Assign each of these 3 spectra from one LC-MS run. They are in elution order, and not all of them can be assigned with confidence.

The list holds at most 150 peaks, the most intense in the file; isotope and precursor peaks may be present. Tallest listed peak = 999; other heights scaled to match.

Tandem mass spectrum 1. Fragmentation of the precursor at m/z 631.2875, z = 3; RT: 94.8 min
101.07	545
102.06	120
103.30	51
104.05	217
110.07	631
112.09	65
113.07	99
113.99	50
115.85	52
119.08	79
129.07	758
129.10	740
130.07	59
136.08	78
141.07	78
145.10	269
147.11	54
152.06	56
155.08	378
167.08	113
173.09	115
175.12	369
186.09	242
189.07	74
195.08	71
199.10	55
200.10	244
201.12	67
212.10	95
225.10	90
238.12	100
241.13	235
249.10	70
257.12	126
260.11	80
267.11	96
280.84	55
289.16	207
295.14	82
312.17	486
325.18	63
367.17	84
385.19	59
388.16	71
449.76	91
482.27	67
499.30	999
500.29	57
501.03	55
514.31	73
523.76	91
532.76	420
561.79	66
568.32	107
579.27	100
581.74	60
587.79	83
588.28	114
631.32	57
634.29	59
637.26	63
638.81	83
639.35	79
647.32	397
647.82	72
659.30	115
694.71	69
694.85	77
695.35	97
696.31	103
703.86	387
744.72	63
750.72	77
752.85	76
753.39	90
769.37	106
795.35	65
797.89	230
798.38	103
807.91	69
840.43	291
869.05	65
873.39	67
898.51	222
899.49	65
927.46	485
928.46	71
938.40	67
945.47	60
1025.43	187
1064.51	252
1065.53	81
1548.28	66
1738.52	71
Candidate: AGAGMITQHSSNAS[Phospho]PINR
Estimated probability: 0.99
Intensity explained: 58% | Observed mass: 1890.841 Da
Interpreted peaks: 175.12 = y1+; 289.16 = y2+; 499.30 = y4+; 938.40 = y8+; 1025.43 = y9+; 696.31 = y12++; 752.85 = y13++; 129.07 = b2+; 200.10 = b3+; 257.12 = b4+; 388.16 = b5+; 482.27 = y4-NH3+; 568.32 = y5-H3PO4+; 639.35 = y6-H3PO4+; 753.39 = y7-H3PO4+; 840.43 = y8-H3PO4+; 927.46 = y9-H3PO4+; 1064.51 = y10-H3PO4+; 532.76 = y10-H3PO4++; 647.32 = y12-H3PO4++; 703.86 = y13-H3PO4++; 769.37 = y14-H3PO4++; 797.89 = y15-H3PO4++; 873.39 = y16-H2O++; 101.07 = a2+; 186.09 = int NA; 189.07 = int GM; 225.10 = int HS; 260.11 = int AGM; 367.17 = int TQH; 104.05 = M immonium; 110.07 = H immonium; 112.09 = R-NH3 immonium; 130.07 = b2+ 13C; 647.82 = y12-H3PO4++ 13C; 798.38 = y15-H3PO4++ 13C; 928.46 = y9-H3PO4+ 13C

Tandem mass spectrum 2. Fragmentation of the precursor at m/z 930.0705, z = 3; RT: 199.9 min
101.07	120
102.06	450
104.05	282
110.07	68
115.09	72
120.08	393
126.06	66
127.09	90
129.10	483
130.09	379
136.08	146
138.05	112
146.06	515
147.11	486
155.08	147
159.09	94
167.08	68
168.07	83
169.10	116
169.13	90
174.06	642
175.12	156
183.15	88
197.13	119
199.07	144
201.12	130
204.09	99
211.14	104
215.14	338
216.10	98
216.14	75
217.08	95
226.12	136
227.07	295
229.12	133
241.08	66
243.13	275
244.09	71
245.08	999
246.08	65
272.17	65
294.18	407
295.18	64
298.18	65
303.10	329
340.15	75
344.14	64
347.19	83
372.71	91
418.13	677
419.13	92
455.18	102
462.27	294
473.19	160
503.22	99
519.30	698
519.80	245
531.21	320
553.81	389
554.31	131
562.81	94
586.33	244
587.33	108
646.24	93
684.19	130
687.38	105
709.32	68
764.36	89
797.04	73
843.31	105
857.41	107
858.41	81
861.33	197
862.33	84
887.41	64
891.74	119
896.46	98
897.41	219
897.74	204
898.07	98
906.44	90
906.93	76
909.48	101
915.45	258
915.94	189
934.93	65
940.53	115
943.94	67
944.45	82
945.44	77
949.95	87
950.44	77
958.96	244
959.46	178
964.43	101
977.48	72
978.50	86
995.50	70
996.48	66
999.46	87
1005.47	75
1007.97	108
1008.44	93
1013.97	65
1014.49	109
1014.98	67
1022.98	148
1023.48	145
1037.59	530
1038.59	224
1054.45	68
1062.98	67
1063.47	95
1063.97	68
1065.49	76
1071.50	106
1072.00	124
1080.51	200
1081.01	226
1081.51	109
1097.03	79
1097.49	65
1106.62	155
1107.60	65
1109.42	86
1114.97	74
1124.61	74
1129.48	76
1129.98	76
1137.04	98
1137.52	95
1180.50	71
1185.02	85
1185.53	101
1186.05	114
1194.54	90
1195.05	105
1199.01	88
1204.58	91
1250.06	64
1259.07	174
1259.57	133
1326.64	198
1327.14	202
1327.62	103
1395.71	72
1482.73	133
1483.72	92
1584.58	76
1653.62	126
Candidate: MEDLDQS[Phospho]PLVSSSDS[Phospho]PPRPQPAFK
Estimated probability: 0.70
Could also be: MEDLDQS[Phospho]PLVSS[Phospho]SDSPPRPQPAFK (0.10); MEDLDQS[Phospho]PLVS[Phospho]SSDSPPRPQPAFK (0.05); MEDLDQS[Phospho]PLVSSS[Phospho]DSPPRPQPAFK (0.05)
Same sequence; the site is what is uncertain.
Observed mass: 2787.190 Da
Interpreted peaks (top candidate): 147.11 = y1+; 294.18 = y2+; 462.27 = y4+; 687.38 = y6+; 940.53 = y8+; 1037.59 = y9+; 519.30 = y9++; 1204.58 = y10+; 1109.42 = b9+; 1584.58 = b14+; 129.10 = y1-H2O+; 130.09 = y1-NH3+; 1106.62 = y10-H3PO4+; 553.81 = y10-H3PO4++; 1395.71 = y13-H3PO4+; 1482.73 = y14-H3PO4+; 896.46 = y17-H3PO4++; 1653.62 = b15-H3PO4+; 1114.97 = b20-H3PO4++; 1199.01 = b22-H3PO4++; 897.41 = precursor-H3PO4+++; 344.14 = int DLD; 473.19 = int EDLD; 101.07 = Q immonium; 102.06 = E immonium; 104.05 = M immonium; 120.08 = F immonium; 295.18 = y2+ 13C; 519.80 = y9++ 13C; 554.31 = y10-H3PO4++ 13C; 897.74 = precursor-H3PO4+++ 13C; 898.07 = precursor-H3PO4+++ 13C2; 1038.59 = y9+ 13C

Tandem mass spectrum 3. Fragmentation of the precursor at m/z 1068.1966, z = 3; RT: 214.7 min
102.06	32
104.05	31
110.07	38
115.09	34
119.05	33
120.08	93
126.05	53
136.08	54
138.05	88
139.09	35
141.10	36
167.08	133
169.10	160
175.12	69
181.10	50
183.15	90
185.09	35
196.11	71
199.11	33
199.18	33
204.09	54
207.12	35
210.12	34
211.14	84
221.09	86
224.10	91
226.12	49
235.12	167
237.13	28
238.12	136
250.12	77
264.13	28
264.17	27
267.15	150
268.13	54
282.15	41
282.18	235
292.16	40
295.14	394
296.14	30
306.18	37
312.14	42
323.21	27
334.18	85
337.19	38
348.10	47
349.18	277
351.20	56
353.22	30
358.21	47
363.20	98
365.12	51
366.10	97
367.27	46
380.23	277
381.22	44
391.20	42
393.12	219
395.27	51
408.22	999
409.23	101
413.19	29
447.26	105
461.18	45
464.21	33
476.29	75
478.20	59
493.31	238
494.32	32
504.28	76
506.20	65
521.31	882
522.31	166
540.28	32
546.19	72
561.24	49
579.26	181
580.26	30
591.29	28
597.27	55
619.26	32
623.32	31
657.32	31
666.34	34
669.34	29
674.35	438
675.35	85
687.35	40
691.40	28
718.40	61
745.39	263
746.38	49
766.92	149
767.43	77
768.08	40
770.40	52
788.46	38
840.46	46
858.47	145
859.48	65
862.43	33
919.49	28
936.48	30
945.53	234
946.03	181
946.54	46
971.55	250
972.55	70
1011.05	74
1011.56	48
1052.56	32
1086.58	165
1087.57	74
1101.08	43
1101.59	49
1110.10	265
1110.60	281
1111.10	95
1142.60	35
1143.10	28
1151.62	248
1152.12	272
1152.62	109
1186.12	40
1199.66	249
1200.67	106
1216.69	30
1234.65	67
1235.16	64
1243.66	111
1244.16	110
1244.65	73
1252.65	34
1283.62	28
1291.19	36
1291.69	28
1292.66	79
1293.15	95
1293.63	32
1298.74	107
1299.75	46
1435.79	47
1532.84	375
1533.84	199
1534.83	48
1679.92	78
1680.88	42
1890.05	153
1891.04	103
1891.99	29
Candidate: GS[Phospho]PALLPST[Phospho]PTMPLFPHVLDLLAPLDSSR
Estimated probability: 0.95
Intensity explained: 71% | Observed mass: 3201.568 Da
Interpreted peaks: 175.12 = y1+; 349.18 = y3+; 464.21 = y4+; 674.35 = y6+; 745.39 = y7+; 858.47 = y8+; 971.55 = y9+; 1086.58 = y10+; 1199.66 = y11+; 1298.74 = y12+; 1435.79 = y13+; 718.40 = y13++; 1532.84 = y14+; 766.92 = y14++; 1679.92 = y15+; 840.46 = y15++; 1890.05 = y17+; 945.53 = y17++; 1011.05 = y18++; 1110.10 = y20++; 1292.66 = y23++; 393.12 = b4+; 506.20 = b5+; 657.32 = y6-NH3+; 1052.56 = y19-H2O++; 1151.62 = y21-H3PO4++; 1243.66 = y23-H3PO4++; 224.10 = b3-H3PO4+; 295.14 = b4-H3PO4+; 408.22 = b5-H3PO4+; 521.31 = b6-H3PO4+; 365.12 = a4+; 478.20 = a5+; 141.10 = int PA-CO; 167.08 = int PS-H2O; 169.10 = int PA; 181.10 = int PT-H2O; 183.15 = int LP-CO; 185.09 = int PS; 199.11 = int PT; 207.12 = int PH-CO; 211.14 = int LP; 235.12 = int PH; 237.13 = int HV; 282.18 = int PAL; 348.10 = int PST[Phospho]-H2O; 358.21 = int PLF; 366.10 = int PST[Phospho]; 395.27 = int PALL; 540.28 = int PTMPL; 687.35 = int PTMPLF; 691.40 = int PLFPHV; 104.05 = M immonium; 110.07 = H immonium; 120.08 = F immonium; 296.14 = b4-H3PO4+ 13C; 409.23 = b5-H3PO4+ 13C; 522.31 = b6-H3PO4+ 13C; 675.35 = y6+ 13C; 746.38 = y7+ 13C; 767.43 = y14++ 13C; 859.48 = y8+ 13C; 946.03 = y17++ 13C; 946.54 = y17++ 13C2; 972.55 = y9+ 13C; 1110.60 = y20++ 13C; 1111.10 = y20++ 13C2; 1152.12 = y21-H3PO4++ 13C; 1152.62 = y21-H3PO4++ 13C2; 1200.67 = y11+ 13C; 1244.16 = y23-H3PO4++ 13C; 1299.75 = y12+ 13C; 1533.84 = y14+ 13C; 1891.04 = y17+ 13C

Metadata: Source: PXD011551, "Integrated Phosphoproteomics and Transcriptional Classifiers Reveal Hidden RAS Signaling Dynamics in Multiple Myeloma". Source organism: Homo sapiens. The sample: health: multiple myeloma; strain: AMO-1; extract: phosphopeptide enrichment (Fe3+-IMAC). Proteins were proteolysed with trypsin. Note that the data were acquired on Q Exactive Plus with HCD fragmentation.